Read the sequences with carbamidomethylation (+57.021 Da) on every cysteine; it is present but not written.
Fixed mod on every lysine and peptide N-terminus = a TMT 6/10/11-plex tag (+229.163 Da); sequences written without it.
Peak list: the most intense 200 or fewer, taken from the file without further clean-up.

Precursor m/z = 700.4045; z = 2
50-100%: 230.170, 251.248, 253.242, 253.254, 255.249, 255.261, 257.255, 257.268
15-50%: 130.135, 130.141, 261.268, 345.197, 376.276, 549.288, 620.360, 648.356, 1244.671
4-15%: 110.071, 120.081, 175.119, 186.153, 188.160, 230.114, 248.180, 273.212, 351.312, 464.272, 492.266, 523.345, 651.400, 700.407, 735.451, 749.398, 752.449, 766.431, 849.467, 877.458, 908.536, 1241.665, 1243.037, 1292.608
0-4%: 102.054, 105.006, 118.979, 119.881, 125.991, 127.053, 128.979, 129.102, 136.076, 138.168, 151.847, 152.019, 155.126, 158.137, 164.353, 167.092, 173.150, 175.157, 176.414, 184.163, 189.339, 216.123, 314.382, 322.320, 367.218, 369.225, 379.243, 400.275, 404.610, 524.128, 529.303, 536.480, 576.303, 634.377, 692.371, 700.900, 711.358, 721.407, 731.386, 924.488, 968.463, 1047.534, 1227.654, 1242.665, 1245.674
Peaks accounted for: 120.081 immonium F | 130.135 reporter ion | 130.141 reporter ion | 230.170 whole tag | 345.197 b1 | 376.276 y1 | 464.272 a2 | 492.266 b2 | 523.345 y2 | 549.288 b3 | 620.360 a4 | 634.377 y3-NH3 | 648.356 b4 | 651.400 y3 | 700.407 prec²⁺ | 721.407 a5 | 731.386 b5-H2O | 749.398 b5 | 752.449 y4 | 849.467 a6 | 877.458 b6 | 908.536 y6
Top candidate: DFGVTQFK
Probability correct: 99%
PTMs: only the fixed ones
Elemental formula: C60[13C]8H104N12[15N]2O17
Calculated monoisotopic mass: 1398.7913 Da
Bonds covered: 7 of 7
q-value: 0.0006
Neutral mass: 1398.794 Da

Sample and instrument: The sample comes from Mytilus galloprovincialis. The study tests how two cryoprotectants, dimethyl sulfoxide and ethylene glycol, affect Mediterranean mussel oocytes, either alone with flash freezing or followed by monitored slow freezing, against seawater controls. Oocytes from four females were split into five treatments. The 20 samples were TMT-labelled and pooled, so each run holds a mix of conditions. The sample: material: oocytes; multiplexed conditions: seawater control, DMSO 1.5 M, ethylene glycol 1.5 M, each cryoprotectant with flash freezing or monitored slow freezing; fraction: 6. Proteins were cut into peptides with trypsin. Instrument used: LTQ Orbitrap Elite.